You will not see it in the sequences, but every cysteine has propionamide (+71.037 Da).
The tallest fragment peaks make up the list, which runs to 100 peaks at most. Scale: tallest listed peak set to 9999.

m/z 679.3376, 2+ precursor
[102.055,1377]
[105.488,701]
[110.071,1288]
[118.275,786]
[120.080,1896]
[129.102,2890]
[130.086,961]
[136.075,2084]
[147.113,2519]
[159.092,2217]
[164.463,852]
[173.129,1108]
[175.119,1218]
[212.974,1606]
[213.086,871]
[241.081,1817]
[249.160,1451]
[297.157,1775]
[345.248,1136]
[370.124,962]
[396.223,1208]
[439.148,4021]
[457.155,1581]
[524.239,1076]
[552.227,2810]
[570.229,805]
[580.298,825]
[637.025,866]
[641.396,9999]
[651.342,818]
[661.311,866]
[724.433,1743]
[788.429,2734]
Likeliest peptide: (pyro)-QEESLM(ox)PAQVVK - secure
PTMs: cyclisation to pyroglutamate on the N-terminus and oxidation on M6 | Chemical formula: C58H96N14O21S | Precursor error: +0.8 ppm | Explained intensity: 65% | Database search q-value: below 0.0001 | Protein match: EH domain-containing protein 1 (EHD1, Q5E9R3) | Location: 399-410
Annotation: 102.055 = Imm-E, 129.102 = y1-H2O, 130.086 = y1-NH3, 147.113 = y1, 213.086 = a2, 241.081 = b2, 297.157 = internal PAQ, 345.248 = y3, 370.124 = b3, 396.223 = internal PAQV, 439.148 = b4-H2O, 457.155 = b4, 552.227 = b5-H2O, 641.396 = y6, 724.433 = y7-CH4SO, 788.429 = y7

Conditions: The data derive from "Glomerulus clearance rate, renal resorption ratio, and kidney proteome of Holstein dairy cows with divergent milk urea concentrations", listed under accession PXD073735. The origin of the sample is Bos taurus. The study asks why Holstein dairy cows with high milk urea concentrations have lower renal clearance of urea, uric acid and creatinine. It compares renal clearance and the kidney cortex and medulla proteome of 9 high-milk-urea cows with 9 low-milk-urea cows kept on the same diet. The sample: strain: German Holstein; material: kidney cortex and medulla; medium: total mixed ration, 15% crude protein. Digestion: trypsin. The measurements were made on Q Exactive HF.